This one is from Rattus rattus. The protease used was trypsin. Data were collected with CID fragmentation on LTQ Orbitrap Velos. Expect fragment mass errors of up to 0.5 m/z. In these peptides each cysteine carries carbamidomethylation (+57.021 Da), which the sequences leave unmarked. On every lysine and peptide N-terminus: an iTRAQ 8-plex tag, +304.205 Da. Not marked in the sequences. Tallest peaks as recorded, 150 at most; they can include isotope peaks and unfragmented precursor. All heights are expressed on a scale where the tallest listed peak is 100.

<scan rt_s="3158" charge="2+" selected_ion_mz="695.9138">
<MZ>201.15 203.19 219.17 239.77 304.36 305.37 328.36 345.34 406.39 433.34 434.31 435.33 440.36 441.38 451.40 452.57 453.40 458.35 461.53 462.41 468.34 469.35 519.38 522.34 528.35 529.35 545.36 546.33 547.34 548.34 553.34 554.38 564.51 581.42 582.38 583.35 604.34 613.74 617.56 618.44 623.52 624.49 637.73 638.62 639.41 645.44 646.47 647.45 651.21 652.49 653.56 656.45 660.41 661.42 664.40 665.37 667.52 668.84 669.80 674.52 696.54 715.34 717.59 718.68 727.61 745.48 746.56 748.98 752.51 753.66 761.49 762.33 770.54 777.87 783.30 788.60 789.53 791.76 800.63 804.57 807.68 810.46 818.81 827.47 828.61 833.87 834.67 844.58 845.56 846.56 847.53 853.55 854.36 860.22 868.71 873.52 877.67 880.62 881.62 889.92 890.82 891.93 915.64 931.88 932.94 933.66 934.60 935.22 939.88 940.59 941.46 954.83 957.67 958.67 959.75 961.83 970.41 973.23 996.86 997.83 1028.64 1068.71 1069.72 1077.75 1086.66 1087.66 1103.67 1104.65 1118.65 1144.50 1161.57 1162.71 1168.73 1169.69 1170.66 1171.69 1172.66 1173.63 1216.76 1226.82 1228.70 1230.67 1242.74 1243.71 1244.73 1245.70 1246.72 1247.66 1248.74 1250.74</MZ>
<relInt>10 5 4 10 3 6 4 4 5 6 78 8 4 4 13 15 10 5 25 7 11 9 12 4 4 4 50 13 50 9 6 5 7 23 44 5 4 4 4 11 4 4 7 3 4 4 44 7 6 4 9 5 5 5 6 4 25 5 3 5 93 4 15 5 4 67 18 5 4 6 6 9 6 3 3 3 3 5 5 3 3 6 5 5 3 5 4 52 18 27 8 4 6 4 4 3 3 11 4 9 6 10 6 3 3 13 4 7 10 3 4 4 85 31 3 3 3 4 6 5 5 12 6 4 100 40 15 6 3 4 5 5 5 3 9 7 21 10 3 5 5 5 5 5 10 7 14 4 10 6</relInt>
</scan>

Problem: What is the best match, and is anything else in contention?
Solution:
1. ELVAESLGIR: confident

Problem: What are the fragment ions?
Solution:
957.67 → y9
434.31 → b1
745.48 → y7
844.58 → y8
545.36 → y5
547.34 → b2
646.47 → b3
958.67 → y9 M+1
846.56 → b5
845.56 → y8 M+1
746.56 → y7 M+1
1103.67 → b8
717.59 → b4
546.33 → y5 M+1
933.66 → b6
519.38 → a2
618.44 → a3
548.34 → b2 M+1
847.53 → b5 M+1
435.33 → b1 M+1
647.45 → b3 M+1
1104.65 → b8 M+1
915.64 → b6-18
674.52 → y6
458.35 → y4
1028.64 → b7-18
406.39 → a1
656.45 → y6-18
827.47 → y8-17
718.68 → b4 M+1
441.38 → y4-17
529.35 → b2-18
528.35 → y5-17
345.34 → y3
934.60 → b6 M+1
440.36 → y4-18
940.59 → y9-17
1216.76 → b9

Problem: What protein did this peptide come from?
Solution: Cdc42-interacting protein 4 (Trip10, P97531, Rattus norvegicus), residues 88 to 97; it is shared, with other genes numbering 1.

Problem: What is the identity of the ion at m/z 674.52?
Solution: Ion y6 is the peak at m/z 674.52: the last 6 residues (ESLGIR), charge 1+.

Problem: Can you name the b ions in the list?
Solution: b1, b2, b3, b4, b5, b6, b8 and b9.